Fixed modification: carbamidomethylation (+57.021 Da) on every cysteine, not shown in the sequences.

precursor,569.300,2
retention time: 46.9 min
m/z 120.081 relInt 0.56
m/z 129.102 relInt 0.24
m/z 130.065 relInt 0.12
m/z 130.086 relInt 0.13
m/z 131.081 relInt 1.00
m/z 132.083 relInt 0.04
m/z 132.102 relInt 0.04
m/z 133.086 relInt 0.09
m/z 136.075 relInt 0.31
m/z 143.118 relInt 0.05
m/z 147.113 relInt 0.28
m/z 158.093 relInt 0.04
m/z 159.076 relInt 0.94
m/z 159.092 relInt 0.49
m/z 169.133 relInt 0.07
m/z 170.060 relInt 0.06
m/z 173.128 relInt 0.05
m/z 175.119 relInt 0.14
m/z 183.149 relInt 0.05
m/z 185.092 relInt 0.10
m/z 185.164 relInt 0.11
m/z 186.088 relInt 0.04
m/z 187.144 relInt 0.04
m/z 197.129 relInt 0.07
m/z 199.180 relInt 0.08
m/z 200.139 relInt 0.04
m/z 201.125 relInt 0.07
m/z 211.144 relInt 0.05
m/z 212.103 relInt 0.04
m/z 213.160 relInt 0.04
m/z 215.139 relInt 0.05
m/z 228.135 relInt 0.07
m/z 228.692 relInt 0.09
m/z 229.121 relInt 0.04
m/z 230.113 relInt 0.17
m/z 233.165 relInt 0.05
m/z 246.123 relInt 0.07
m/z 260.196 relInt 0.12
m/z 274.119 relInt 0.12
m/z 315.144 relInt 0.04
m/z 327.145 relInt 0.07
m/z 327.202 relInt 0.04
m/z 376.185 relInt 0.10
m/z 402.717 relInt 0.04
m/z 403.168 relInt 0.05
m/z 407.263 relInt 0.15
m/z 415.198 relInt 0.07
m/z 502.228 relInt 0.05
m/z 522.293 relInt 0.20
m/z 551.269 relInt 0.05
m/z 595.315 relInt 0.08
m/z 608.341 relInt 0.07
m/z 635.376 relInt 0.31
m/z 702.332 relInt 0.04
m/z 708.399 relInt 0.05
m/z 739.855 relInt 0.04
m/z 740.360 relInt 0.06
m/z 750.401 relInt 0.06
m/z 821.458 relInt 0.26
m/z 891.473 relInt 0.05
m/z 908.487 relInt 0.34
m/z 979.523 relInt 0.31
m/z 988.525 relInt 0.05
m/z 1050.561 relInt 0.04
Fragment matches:
* 131.081 = a2
* 159.076 = b2
* 120.081 = Imm-F
* 159.092 = Imm-W
* 908.487 = y7
* 635.376 = y5
* 979.523 = y8
* 147.113 = y1
* 821.458 = y6
* 129.102 = y1-H2O
* 522.293 = y4
* 230.113 = b3
* 407.263 = y3
* 130.086 = y1-NH3
* 274.119 = int(SW)
* 260.196 = y2
* 376.185 = int(LDF)
* 246.123 = int(SW-CO)
* 415.198 = int(WLD)
* 502.228 = int(SWLD)
* 132.083 = a2 iso1
* 1050.561 = y9
* 212.103 = b3-H2O
* 402.717 = y6-NH3^2+
Proposed peptide: SAASWLDFLK
Assignment confidence: high, 99%
PTMs: none | Calculated mass: 1136.5866 Da | Intensity explained: 69% | Backbone bonds with an ion: 9 of 9 | Neutral mass: 1136.585 Da

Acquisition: The proteins were cleaved with trypsin. Note that the data were acquired on Q Exactive HF with HCD fragmentation.